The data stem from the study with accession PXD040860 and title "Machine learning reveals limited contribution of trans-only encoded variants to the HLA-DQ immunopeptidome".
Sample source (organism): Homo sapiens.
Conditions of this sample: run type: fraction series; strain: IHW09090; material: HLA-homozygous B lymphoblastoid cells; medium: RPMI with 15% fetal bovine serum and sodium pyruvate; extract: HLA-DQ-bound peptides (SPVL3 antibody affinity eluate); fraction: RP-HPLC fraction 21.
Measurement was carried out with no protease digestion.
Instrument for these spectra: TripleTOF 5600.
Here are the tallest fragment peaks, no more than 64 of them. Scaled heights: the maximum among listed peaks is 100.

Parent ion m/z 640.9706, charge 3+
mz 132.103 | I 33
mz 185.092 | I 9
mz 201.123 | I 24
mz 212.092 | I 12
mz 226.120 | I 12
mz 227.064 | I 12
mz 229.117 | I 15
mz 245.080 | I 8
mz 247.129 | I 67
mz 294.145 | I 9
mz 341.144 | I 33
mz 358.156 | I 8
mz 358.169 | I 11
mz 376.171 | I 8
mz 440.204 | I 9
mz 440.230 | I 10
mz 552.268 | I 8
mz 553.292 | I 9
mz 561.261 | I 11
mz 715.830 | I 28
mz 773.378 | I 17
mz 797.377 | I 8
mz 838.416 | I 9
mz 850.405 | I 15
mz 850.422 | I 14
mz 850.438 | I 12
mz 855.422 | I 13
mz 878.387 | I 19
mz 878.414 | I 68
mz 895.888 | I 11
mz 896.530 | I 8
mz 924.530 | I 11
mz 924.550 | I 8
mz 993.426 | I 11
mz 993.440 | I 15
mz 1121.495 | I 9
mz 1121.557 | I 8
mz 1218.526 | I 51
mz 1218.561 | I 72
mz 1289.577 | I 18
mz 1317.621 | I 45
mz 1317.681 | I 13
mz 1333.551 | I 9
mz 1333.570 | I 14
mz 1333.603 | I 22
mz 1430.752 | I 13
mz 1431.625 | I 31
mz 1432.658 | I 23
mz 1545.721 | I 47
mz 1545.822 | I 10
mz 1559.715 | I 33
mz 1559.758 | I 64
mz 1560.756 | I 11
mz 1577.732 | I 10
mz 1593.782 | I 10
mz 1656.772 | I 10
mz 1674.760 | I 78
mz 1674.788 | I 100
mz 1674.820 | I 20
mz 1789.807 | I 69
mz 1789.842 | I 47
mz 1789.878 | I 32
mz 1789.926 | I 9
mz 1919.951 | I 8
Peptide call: DPPSDRTSHPQDVIEDL
Match confidence: highly likely, 90%
Could also be: none close
Modified residues: none
Molecular formula: C80H125N23O32
Calculated monoisotopic mass: 1919.8861 Da
Precursor mass error: +2.0 ppm
Explained intensity: 37%
Backbone bonds with an ion: 7 of 16
From protein: Solute carrier family 12 member 6 (SLC12A6, Q9UHW9)
Protein's organism: Homo sapiens
Observed mass: 1919.890 Da
Order not fixed by the main ion series: D1-H9, P10-Q11
Peak identities:
- y1, 132.103
- a2, 185.092
- y2-H2O, 229.117
- y2, 247.129
- int PQD, 341.144
- y3-H2O, 358.156
- y3, 376.171
- b14 2+, 773.378
- y14-H2O 2+, 797.377
- b9, 993.440
- b11, 1218.561
- b12, 1333.570
- b13, 1432.658
- b14, 1545.721
- y14-H2O, 1593.782
- b15-H2O, 1656.772
- b15, 1674.760
- b16, 1789.807